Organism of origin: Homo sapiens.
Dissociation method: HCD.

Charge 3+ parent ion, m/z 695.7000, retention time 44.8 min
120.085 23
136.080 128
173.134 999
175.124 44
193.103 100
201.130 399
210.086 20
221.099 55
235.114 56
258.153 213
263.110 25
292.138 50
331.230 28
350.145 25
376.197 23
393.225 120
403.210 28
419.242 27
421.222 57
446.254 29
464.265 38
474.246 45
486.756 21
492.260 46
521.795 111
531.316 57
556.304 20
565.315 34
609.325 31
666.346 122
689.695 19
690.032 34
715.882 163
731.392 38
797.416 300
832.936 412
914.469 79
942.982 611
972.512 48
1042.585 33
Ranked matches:
1) SLGYAYVNFLQLADAQKAL | 0.50
2) TVMNGALVKPTHIIVETMM | 0.10
Interpreted peaks, taking the likeliest candidate: y3 331.230, parent-H2O^3 689.695, parent-NH3^3 690.032, y16^2 914.469, y17^2 942.982